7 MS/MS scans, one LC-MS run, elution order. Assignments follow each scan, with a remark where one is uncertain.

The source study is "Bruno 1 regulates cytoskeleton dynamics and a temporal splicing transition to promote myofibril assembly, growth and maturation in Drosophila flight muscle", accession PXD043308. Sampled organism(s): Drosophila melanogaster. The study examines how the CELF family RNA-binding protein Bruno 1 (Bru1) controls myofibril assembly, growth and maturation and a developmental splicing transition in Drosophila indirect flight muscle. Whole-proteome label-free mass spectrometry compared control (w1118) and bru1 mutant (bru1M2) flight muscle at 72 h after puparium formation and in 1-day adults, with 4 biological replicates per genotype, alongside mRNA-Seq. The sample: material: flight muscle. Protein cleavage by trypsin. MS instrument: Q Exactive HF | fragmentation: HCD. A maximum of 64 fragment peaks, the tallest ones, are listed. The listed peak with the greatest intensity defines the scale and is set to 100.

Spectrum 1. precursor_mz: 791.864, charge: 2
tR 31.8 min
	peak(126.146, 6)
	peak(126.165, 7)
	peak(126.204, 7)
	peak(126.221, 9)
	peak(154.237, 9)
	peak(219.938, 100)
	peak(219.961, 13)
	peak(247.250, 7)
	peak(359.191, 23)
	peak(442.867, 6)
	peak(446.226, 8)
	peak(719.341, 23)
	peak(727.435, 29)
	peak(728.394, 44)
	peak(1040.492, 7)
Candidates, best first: {"SGPGENGEAHSLSPDK isolated at M+1": "fairly confident"}
PTMs: none | Monoisotopic mass: 1580.7067 Da | Matched intensity: 21% | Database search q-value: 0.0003 | From protein: N-acetylgalactosaminyltransferase 7 (Pgant7, Q8MV48)
Peak annotations:
	peak(126.146, 6) (?)
	peak(126.165, 7) (?)
	peak(126.204, 7) (?)
	peak(126.221, 9) (?)
	peak(154.237, 9) (?)
	peak(219.938, 100) (?)
	peak(219.961, 13) (?)
	peak(247.250, 7) (?)
	peak(359.191, 23) (y3)
	peak(442.867, 6) (?)
	peak(446.226, 8) (y4)
	peak(719.341, 23) (y14++)
	peak(727.435, 29) (?)
	peak(728.394, 44) (?)
	peak(1040.492, 7) (y10)

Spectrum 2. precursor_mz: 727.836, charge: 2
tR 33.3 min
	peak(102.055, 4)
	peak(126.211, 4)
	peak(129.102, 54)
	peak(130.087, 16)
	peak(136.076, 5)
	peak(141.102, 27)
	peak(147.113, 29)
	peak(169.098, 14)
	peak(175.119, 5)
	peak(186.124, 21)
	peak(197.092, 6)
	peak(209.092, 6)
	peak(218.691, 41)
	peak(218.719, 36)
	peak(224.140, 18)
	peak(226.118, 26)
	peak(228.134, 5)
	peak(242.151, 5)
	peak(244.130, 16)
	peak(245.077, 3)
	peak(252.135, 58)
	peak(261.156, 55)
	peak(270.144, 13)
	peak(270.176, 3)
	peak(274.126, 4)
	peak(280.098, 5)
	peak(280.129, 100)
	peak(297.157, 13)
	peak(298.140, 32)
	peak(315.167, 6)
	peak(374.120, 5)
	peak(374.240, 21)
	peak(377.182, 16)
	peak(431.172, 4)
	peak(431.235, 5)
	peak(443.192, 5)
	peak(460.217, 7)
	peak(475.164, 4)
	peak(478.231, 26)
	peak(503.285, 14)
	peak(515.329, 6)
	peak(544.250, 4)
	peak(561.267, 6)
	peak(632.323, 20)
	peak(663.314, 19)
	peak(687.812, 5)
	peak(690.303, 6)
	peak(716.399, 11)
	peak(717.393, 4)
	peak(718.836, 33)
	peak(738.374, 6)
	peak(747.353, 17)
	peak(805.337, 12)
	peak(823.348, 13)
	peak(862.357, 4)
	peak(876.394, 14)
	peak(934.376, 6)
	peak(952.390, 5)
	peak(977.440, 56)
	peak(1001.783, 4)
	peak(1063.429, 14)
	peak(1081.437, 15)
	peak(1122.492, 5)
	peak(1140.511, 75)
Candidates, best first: {"EK[Carbamidomethyl]YTEDEELNK": "leaning"}
Peak annotations:
	peak(102.055, 4) (a1)
	peak(126.211, 4) (?)
	peak(129.102, 54) (y1-H2O)
	peak(130.087, 16) (y1-NH3)
	peak(136.076, 5) (imm(Y))
	peak(141.102, 27) (?)
	peak(147.113, 29) (y1)
	peak(169.098, 14) (?)
	peak(175.119, 5) (?)
	peak(186.124, 21) (?)
	peak(197.092, 6) (?)
	peak(209.092, 6) (?)
	peak(218.691, 41) (?)
	peak(218.719, 36) (?)
	peak(224.140, 18) (?)
	peak(226.118, 26) (?)
	peak(228.134, 5) (int(LN))
	peak(242.151, 5) (?)
	peak(244.130, 16) (y2-NH3)
	peak(245.077, 3) (int(ED))
	peak(252.135, 58) (?)
	peak(261.156, 55) (y2)
	peak(270.144, 13) (?)
	peak(270.176, 3) (?)
	peak(274.126, 4) (?)
	peak(280.098, 5) (?)
	peak(280.129, 100) (?)
	peak(297.157, 13) (b2-H2O)
	peak(298.140, 32) (b2-NH3)
	peak(315.167, 6) (b2)
	peak(374.120, 5) (int(EDE))
	peak(374.240, 21) (y3)
	peak(377.182, 16) (?)
	peak(431.172, 4) (?)
	peak(431.235, 5) (?)
	peak(443.192, 5) (?)
	peak(460.217, 7) (b3-H2O)
	peak(475.164, 4) (?)
	peak(478.231, 26) (b3)
	peak(503.285, 14) (y4)
	peak(515.329, 6) (?)
	peak(544.250, 4) (?)
	peak(561.267, 6) (b4-H2O)
	peak(632.323, 20) (y5)
	peak(663.314, 19) (y10++)
	peak(687.812, 5) (?)
	peak(690.303, 6) (b5-H2O)
	peak(716.399, 11) (?)
	peak(717.393, 4) (?)
	peak(718.836, 33) (precursor-H2O++)
	peak(738.374, 6) (?)
	peak(747.353, 17) (y6)
	peak(805.337, 12) (b6-H2O)
	peak(823.348, 13) (b6)
	peak(862.357, 4) (?)
	peak(876.394, 14) (y7)
	peak(934.376, 6) (b7-H2O)
	peak(952.390, 5) (b7)
	peak(977.440, 56) (y8)
	peak(1001.783, 4) (?)
	peak(1063.429, 14) (b8-H2O)
	peak(1081.437, 15) (b8)
	peak(1122.492, 5) (y9-H2O)
	peak(1140.511, 75) (y9)

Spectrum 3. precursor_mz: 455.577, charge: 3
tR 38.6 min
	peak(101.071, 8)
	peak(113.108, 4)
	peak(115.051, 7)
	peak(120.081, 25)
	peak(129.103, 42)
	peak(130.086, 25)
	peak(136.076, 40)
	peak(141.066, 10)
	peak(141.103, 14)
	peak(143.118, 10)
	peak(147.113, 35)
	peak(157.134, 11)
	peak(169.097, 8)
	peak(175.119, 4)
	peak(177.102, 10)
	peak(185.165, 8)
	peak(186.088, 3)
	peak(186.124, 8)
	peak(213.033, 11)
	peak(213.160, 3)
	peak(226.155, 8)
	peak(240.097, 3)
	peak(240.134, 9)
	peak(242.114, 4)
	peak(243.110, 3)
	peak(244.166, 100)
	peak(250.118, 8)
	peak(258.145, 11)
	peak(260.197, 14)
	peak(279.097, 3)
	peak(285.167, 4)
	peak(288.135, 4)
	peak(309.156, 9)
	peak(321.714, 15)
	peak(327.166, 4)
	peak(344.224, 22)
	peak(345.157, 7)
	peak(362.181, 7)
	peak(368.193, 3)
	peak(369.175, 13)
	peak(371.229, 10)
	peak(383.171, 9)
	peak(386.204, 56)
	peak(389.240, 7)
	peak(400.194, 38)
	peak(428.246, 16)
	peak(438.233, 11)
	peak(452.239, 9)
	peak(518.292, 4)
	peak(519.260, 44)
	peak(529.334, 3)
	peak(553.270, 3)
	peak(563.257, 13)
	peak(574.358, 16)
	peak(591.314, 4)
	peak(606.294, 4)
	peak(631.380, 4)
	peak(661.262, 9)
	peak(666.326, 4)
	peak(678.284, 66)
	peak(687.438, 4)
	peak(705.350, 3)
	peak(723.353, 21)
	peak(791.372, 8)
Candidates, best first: {"RQDYDLK[Carbamidomethyl]ELK": "leaning"}
Peak annotations:
	peak(101.071, 8) (imm(Q))
	peak(113.108, 4) (?)
	peak(115.051, 7) (?)
	peak(120.081, 25) (?)
	peak(129.103, 42) (y1-H2O)
	peak(130.086, 25) (y1-NH3)
	peak(136.076, 40) (imm(Y))
	peak(141.066, 10) (?)
	peak(141.103, 14) (?)
	peak(143.118, 10) (?)
	peak(147.113, 35) (y1)
	peak(157.134, 11) (?)
	peak(169.097, 8) (?)
	peak(175.119, 4) (?)
	peak(177.102, 10) (?)
	peak(185.165, 8) (?)
	peak(186.088, 3) (?)
	peak(186.124, 8) (?)
	peak(213.033, 11) (?)
	peak(213.160, 3) (?)
	peak(226.155, 8) (?)
	peak(240.097, 3) (?)
	peak(240.134, 9) (?)
	peak(242.114, 4) (?)
	peak(243.110, 3) (?)
	peak(244.166, 100) (?)
	peak(250.118, 8) (?)
	peak(258.145, 11) (?)
	peak(260.197, 14) (y2)
	peak(279.097, 3) (?)
	peak(285.167, 4) (b2)
	peak(288.135, 4) (?)
	peak(309.156, 9) (?)
	peak(321.714, 15) (?)
	peak(327.166, 4) (?)
	peak(344.224, 22) (y5++)
	peak(345.157, 7) (?)
	peak(362.181, 7) (?)
	peak(368.193, 3) (?)
	peak(369.175, 13) (?)
	peak(371.229, 10) (y3-H2O)
	peak(383.171, 9) (b3-NH3)
	peak(386.204, 56) (?)
	peak(389.240, 7) (y3)
	peak(400.194, 38) (b3)
	peak(428.246, 16) (?)
	peak(438.233, 11) (?)
	peak(452.239, 9) (?)
	peak(518.292, 4) (?)
	peak(519.260, 44) (?)
	peak(529.334, 3) (?)
	peak(553.270, 3) (b8++)
	peak(563.257, 13) (b4)
	peak(574.358, 16) (y4)
	peak(591.314, 4) (?)
	peak(606.294, 4) (?)
	peak(631.380, 4) (?)
	peak(661.262, 9) (b5-NH3)
	peak(666.326, 4) (?)
	peak(678.284, 66) (b5)
	peak(687.438, 4) (y5)
	peak(705.350, 3) (?)
	peak(723.353, 21) (?)
	peak(791.372, 8) (b6)

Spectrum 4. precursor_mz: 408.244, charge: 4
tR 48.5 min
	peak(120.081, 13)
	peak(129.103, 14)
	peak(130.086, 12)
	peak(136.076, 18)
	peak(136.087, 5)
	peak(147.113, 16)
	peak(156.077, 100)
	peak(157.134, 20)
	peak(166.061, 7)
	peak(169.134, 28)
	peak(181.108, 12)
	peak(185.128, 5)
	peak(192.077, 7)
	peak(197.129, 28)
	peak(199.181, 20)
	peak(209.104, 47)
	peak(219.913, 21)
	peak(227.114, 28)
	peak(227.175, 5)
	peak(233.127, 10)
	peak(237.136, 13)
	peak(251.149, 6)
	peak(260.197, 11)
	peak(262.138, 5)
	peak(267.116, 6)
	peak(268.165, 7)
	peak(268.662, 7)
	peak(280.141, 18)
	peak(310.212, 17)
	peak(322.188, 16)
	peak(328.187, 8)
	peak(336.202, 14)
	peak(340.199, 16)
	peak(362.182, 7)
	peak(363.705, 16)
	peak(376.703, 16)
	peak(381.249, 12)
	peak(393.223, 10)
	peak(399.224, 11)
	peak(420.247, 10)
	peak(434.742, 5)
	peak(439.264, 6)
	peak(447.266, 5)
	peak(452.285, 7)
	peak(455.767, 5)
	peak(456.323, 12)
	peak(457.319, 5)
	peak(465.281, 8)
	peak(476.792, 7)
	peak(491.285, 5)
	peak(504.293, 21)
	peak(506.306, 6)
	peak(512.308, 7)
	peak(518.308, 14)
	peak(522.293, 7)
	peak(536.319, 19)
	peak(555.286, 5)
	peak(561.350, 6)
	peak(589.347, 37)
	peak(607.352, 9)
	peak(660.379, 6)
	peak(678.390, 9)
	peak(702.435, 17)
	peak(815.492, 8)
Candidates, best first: {"IIAHAPVLHAAPVLAH": "confident"}
PTMs: none | Monoisotopic mass: 1628.9515 Da | Matched intensity: 49% | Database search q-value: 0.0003 | From protein: GEO11286p1 (CG7072, Q5U126)
Peak annotations:
	peak(120.081, 13) (?)
	peak(129.103, 14) (?)
	peak(130.086, 12) (?)
	peak(136.076, 18) (?)
	peak(136.087, 5) (?)
	peak(147.113, 16) (?)
	peak(156.077, 100) (y1)
	peak(157.134, 20) (?)
	peak(166.061, 7) (?)
	peak(169.134, 28) (?)
	peak(181.108, 12) (?)
	peak(185.128, 5) (?)
	peak(192.077, 7) (?)
	peak(197.129, 28) (?)
	peak(199.181, 20) (a2)
	peak(209.104, 47) (y2-H2O)
	peak(219.913, 21) (?)
	peak(227.114, 28) (y2)
	peak(227.175, 5) (b2)
	peak(233.127, 10) (?)
	peak(237.136, 13) (?)
	peak(251.149, 6) (?)
	peak(260.197, 11) (?)
	peak(262.138, 5) (?)
	peak(267.116, 6) (?)
	peak(268.165, 7) (int(APV))
	peak(268.662, 7) (y5++)
	peak(280.141, 18) (int(AHA))
	peak(310.212, 17) (int(PVL))
	peak(322.188, 16) (y3-H2O)
	peak(328.187, 8) (?)
	peak(336.202, 14) (?)
	peak(340.199, 16) (y3)
	peak(362.182, 7) (?)
	peak(363.705, 16) (?)
	peak(376.703, 16) (?)
	peak(381.249, 12) (int(APVL))
	peak(393.223, 10) (int(IAHA))
	peak(399.224, 11) (?)
	peak(420.247, 10) (?)
	peak(434.742, 5) (?)
	peak(439.264, 6) (y4)
	peak(447.266, 5) (?)
	peak(452.285, 7) (?)
	peak(455.767, 5) (?)
	peak(456.323, 12) (?)
	peak(457.319, 5) (?)
	peak(465.281, 8) (?)
	peak(476.792, 7) (b9++)
	peak(491.285, 5) (?)
	peak(504.293, 21) (?)
	peak(506.306, 6) (b5)
	peak(512.308, 7) (b10++)
	peak(518.308, 14) (int(PVLHA))
	peak(522.293, 7) (?)
	peak(536.319, 19) (y5)
	peak(555.286, 5) (?)
	peak(561.350, 6) (?)
	peak(589.347, 37) (int(PVLHAA))
	peak(607.352, 9) (y6)
	peak(660.379, 6) (?)
	peak(678.390, 9) (y7)
	peak(702.435, 17) (b7)
	peak(815.492, 8) (?)

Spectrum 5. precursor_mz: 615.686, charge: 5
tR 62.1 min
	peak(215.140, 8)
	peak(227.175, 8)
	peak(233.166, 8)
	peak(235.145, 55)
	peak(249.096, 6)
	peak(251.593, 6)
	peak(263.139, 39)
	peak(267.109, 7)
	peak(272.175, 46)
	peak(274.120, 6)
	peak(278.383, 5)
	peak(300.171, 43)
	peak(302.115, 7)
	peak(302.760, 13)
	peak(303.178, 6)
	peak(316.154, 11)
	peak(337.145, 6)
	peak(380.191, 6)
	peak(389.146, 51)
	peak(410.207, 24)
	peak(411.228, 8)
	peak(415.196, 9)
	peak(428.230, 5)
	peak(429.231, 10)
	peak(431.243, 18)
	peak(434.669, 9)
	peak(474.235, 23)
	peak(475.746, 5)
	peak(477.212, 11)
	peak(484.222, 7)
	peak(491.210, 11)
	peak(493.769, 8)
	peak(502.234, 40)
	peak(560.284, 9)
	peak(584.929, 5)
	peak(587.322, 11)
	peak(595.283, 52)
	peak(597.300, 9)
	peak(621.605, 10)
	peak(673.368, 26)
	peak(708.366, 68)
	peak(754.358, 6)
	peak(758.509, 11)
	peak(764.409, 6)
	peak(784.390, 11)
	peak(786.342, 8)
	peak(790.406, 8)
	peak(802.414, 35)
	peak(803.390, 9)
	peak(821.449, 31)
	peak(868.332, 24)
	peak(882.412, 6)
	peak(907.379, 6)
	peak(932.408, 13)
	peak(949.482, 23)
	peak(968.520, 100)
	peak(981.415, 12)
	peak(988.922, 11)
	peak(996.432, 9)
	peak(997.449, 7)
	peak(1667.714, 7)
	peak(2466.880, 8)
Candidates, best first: {"YDEHGHEIPLEHNYQNFFELEHFK isolated at M+2": "leaning", "YDEHGHEIPLEHN[Deamidated]YQNFFELEHFK isolated at M+1": "doubtful"}
The 1 Da shift has two readings: isotope or deamidation.
From protein: Larval serum protein 2 (Lsp2, Q24388)
Peak annotations (first sequence):
	peak(215.140, 8) (?)
	peak(227.175, 8) (?)
	peak(233.166, 8) (?)
	peak(235.145, 55) (?)
	peak(249.096, 6) (?)
	peak(251.593, 6) (?)
	peak(263.139, 39) (?)
	peak(267.109, 7) (?)
	peak(272.175, 46) (?)
	peak(274.120, 6) (?)
	peak(278.383, 5) (?)
	peak(300.171, 43) (?)
	peak(302.115, 7) (?)
	peak(302.760, 13) (?)
	peak(303.178, 6) (?)
	peak(316.154, 11) (?)
	peak(337.145, 6) (?)
	peak(380.191, 6) (?)
	peak(389.146, 51) (?)
	peak(410.207, 24) (?)
	peak(411.228, 8) (?)
	peak(415.196, 9) (?)
	peak(428.230, 5) (?)
	peak(429.231, 10) (?)
	peak(431.243, 18) (y3)
	peak(434.669, 9) (b7++)
	peak(474.235, 23) (?)
	peak(475.746, 5) (?)
	peak(477.212, 11) (?)
	peak(484.222, 7) (?)
	peak(491.210, 11) (b8++)
	peak(493.769, 8) (?)
	peak(502.234, 40) (?)
	peak(560.284, 9) (y4)
	peak(584.929, 5) (?)
	peak(587.322, 11) (?)
	peak(595.283, 52) (?)
	peak(597.300, 9) (y9-NH3++)
	peak(621.605, 10) (b15+++)
	peak(673.368, 26) (y5)
	peak(708.366, 68) (?)
	peak(754.358, 6) (int(PLEHNY))
	peak(758.509, 11) (?)
	peak(764.409, 6) (?)
	peak(784.390, 11) (y6-H2O)
	peak(786.342, 8) (b13++)
	peak(790.406, 8) (?)
	peak(802.414, 35) (y6)
	peak(803.390, 9) (?)
	peak(821.449, 31) (?)
	peak(868.332, 24) (b7)
	peak(882.412, 6) (?)
	peak(907.379, 6) (?)
	peak(932.408, 13) (?)
	peak(949.482, 23) (y7)
	peak(968.520, 100) (?)
	peak(981.415, 12) (b8)
	peak(988.922, 11) (b16++)
	peak(996.432, 9) (?)
	peak(997.449, 7) (?)
	peak(1667.714, 7) (?)
	peak(2466.880, 8) (?)

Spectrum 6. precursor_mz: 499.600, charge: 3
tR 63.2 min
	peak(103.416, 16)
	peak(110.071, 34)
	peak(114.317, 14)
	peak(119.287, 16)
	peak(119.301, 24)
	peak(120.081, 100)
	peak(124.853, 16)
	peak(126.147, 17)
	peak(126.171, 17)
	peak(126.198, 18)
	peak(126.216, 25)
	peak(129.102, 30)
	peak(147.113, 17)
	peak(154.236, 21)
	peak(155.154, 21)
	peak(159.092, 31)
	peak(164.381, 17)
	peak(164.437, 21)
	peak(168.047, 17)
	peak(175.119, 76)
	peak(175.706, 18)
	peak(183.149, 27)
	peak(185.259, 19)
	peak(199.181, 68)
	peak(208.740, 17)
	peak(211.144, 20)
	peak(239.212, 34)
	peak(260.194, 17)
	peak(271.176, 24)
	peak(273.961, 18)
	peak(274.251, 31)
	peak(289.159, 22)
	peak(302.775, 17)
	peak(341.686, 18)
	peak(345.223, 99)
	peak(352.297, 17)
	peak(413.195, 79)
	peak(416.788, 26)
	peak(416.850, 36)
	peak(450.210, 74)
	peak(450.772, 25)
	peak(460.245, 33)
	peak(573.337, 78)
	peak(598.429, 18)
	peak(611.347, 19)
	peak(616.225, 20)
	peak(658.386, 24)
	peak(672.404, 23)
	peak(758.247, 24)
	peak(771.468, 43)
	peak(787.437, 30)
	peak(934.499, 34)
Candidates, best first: {"PSQHIFDVLDGIR": "confident"}
PTMs: none | Monoisotopic mass: 1495.7783 Da | Matched intensity: 41% | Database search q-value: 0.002 | From protein: Adenosine deaminase (Adgf-A, Q9VVK5)
Peak annotations:
	peak(103.416, 16) (?)
	peak(110.071, 34) (imm(H))
	peak(114.317, 14) (?)
	peak(119.287, 16) (?)
	peak(119.301, 24) (?)
	peak(120.081, 100) (imm(F))
	peak(124.853, 16) (?)
	peak(126.147, 17) (?)
	peak(126.171, 17) (?)
	peak(126.198, 18) (?)
	peak(126.216, 25) (?)
	peak(129.102, 30) (?)
	peak(147.113, 17) (?)
	peak(154.236, 21) (?)
	peak(155.154, 21) (?)
	peak(159.092, 31) (?)
	peak(164.381, 17) (?)
	peak(164.437, 21) (?)
	peak(168.047, 17) (?)
	peak(175.119, 76) (y1)
	peak(175.706, 18) (?)
	peak(183.149, 27) (?)
	peak(185.259, 19) (?)
	peak(199.181, 68) (?)
	peak(208.740, 17) (?)
	peak(211.144, 20) (?)
	peak(239.212, 34) (?)
	peak(260.194, 17) (?)
	peak(271.176, 24) (y2-NH3)
	peak(273.961, 18) (?)
	peak(274.251, 31) (?)
	peak(289.159, 22) (?)
	peak(302.775, 17) (?)
	peak(341.686, 18) (?)
	peak(345.223, 99) (y3)
	peak(352.297, 17) (?)
	peak(413.195, 79) (b7++)
	peak(416.788, 26) (?)
	peak(416.850, 36) (?)
	peak(450.210, 74) (b4)
	peak(450.772, 25) (?)
	peak(460.245, 33) (?)
	peak(573.337, 78) (y5)
	peak(598.429, 18) (?)
	peak(611.347, 19) (?)
	peak(616.225, 20) (?)
	peak(658.386, 24) (?)
	peak(672.404, 23) (y6)
	peak(758.247, 24) (?)
	peak(771.468, 43) (?)
	peak(787.437, 30) (y7)
	peak(934.499, 34) (y8)

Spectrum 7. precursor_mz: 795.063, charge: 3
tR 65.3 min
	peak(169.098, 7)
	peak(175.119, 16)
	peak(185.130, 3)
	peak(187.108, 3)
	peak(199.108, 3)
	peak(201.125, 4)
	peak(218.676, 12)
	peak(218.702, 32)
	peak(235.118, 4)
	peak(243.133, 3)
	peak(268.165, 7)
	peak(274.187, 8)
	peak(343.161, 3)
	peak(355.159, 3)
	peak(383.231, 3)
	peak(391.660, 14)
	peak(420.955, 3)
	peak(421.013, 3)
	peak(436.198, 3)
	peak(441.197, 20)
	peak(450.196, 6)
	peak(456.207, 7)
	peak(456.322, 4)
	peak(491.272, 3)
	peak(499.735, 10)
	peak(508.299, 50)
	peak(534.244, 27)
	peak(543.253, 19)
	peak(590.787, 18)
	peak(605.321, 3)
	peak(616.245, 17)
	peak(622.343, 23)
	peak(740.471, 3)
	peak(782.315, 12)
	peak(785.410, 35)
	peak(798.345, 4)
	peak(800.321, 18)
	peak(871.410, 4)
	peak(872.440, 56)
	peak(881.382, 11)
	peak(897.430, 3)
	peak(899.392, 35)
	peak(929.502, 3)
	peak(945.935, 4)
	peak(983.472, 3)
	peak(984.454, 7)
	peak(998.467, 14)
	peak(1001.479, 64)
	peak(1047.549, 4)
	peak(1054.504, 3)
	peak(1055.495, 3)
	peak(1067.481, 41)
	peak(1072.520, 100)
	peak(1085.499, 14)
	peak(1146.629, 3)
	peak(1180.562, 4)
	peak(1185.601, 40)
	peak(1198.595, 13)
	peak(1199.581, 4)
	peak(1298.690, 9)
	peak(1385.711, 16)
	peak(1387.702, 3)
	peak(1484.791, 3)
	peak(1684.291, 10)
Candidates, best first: {"SPE[Methyl]QC[Carbamidomethyl]PSVVSLLAESYNPHVR": "tentative", "PSE[Methyl]QC[Carbamidomethyl]PSVVSLLAESYNPHVR": "doubtful"}
The order of two neighbouring residues is in doubt.
Peak annotations (first sequence):
	peak(169.098, 7) (int(SV-H2O))
	peak(175.119, 16) (y1)
	peak(185.130, 3) (int(LA))
	peak(187.108, 3) (int(SV))
	peak(199.108, 3) (?)
	peak(201.125, 4) (int(SL))
	peak(218.676, 12) (?)
	peak(218.702, 32) (?)
	peak(235.118, 4) (int(PH))
	peak(243.133, 3) (?)
	peak(268.165, 7) (?)
	peak(274.187, 8) (y2)
	peak(343.161, 3) (?)
	peak(355.159, 3) (?)
	peak(383.231, 3) (int(PSVV))
	peak(391.660, 14) (?)
	peak(420.955, 3) (?)
	peak(421.013, 3) (?)
	peak(436.198, 3) (?)
	peak(441.197, 20) (?)
	peak(450.196, 6) (?)
	peak(456.207, 7) (b4)
	peak(456.322, 4) (?)
	peak(491.272, 3) (y4-NH3)
	peak(499.735, 10) (?)
	peak(508.299, 50) (y4)
	peak(534.244, 27) (?)
	peak(543.253, 19) (?)
	peak(590.787, 18) (?)
	peak(605.321, 3) (y5-NH3)
	peak(616.245, 17) (b5)
	peak(622.343, 23) (y5)
	peak(740.471, 3) (?)
	peak(782.315, 12) (b7-H2O)
	peak(785.410, 35) (y6)
	peak(798.345, 4) (?)
	peak(800.321, 18) (b7)
	peak(871.410, 4) (?)
	peak(872.440, 56) (y7)
	peak(881.382, 11) (b8-H2O)
	peak(897.430, 3) (?)
	peak(899.392, 35) (b8)
	peak(929.502, 3) (?)
	peak(945.935, 4) (?)
	peak(983.472, 3) (y8-H2O)
	peak(984.454, 7) (y8-NH3)
	peak(998.467, 14) (b9)
	peak(1001.479, 64) (y8)
	peak(1047.549, 4) (?)
	peak(1054.504, 3) (y9-H2O)
	peak(1055.495, 3) (b19++)
	peak(1067.481, 41) (b10-H2O)
	peak(1072.520, 100) (y9)
	peak(1085.499, 14) (b10)
	peak(1146.629, 3) (?)
	peak(1180.562, 4) (b11-H2O)
	peak(1185.601, 40) (y10)
	peak(1198.595, 13) (b11)
	peak(1199.581, 4) (?)
	peak(1298.690, 9) (y11)
	peak(1385.711, 16) (y12)
	peak(1387.702, 3) (?)
	peak(1484.791, 3) (y13)
	peak(1684.291, 10) (?)